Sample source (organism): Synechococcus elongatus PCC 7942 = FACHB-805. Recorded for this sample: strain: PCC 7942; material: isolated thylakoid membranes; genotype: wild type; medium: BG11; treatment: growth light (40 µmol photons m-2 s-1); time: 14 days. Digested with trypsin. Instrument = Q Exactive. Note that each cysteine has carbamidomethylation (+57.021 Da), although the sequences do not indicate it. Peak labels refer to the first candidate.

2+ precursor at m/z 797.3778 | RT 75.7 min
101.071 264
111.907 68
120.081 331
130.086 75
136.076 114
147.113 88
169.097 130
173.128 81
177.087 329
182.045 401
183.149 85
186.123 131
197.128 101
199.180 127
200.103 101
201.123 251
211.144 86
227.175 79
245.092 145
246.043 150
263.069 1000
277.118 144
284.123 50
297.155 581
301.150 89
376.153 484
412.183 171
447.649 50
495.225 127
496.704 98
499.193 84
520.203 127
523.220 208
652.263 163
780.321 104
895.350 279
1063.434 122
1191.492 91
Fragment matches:
- y2 +SA, 177.087
- b2 +DM(ox), 263.069
- b3 +I, 376.153
- b4 +F, 523.220
- b5 +E, 652.263
- b6 +Q, 780.321
- b7 +D, 895.350
- b9 +PA, 1063.434
- b10 +Q, 1191.492
- a4, 495.225
- internal PA, 169.097
- internal LS-28, 173.128
- internal IL-28, 199.180
- internal AQ, 200.103
- internal LS, 201.123
- internal IL, 227.175
- internal FE, 277.118
- internal DPA, 284.123
- internal PAQ, 297.155
- internal QDPA, 412.183
- internal FEQD, 520.203
- immonium Q, 101.071
- immonium F, 120.081
Plausible peptides:
1. DM(ox)IFEQDPAQILSA [99%]
Modified residues: oxidation on M2
Calculated monoisotopic mass: 1592.7392 Da
Precursor error: +1.1 ppm
Backbone bonds with an ion: 9 of 13
Measured neutral mass: 1592.741 Da